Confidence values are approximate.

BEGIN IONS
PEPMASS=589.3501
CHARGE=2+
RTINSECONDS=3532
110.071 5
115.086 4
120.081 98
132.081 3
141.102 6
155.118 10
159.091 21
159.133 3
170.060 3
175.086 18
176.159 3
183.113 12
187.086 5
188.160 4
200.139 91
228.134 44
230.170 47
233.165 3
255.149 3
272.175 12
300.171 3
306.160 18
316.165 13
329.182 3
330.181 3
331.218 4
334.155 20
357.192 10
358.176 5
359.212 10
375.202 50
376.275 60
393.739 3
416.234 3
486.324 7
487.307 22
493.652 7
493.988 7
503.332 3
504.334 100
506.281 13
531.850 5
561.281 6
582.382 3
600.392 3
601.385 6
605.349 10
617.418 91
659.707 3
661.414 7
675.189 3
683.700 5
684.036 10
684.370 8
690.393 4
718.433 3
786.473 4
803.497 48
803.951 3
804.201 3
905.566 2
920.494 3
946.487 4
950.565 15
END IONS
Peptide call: NLFWIQK(+229.16)
Match confidence: almost certain, 98%
Lower-ranked matches: n/a
PTMs: a TMT 6/10/11-plex tag on K7
Molecular formula: C55[13C]4H89N12[15N]O12
Theoretical neutral mass: 1176.6858 Da
Precursor mass error: -0.1 ppm
Cleavages seen: 5 of 6
Measured neutral mass: 1176.686 Da
Stretches of unproven order: N1-L2
Interpreted peaks: 120.08 immonium F, 159.09 immonium W, 200.14 a2, 228.13 b2, 230.17 tag ion, 272.18 int WI-CO, 300.17 int WI, 306.16 int FW-CO, 334.16 int FW, 357.19 b3-H2O, 358.18 b3-NH3, 375.20 b3, 376.28 y1, 393.74 y4-NH3(2+), 486.32 y2-H2O, 487.31 y2-NH3, 504.33 y2, 561.28 b4, 600.39 y3-NH3, 617.42 y3, 786.47 y4-NH3, 803.50 y4, 950.57 y5

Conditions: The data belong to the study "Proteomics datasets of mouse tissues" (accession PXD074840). The sample analysed here came from Mus musculus. Sample details: strain: C57BL/6N; sex: male and female mixed in TMT set. The proteins had been digested by trypsin. MS instrument: Orbitrap Exploris 240 | fragmentation: HCD.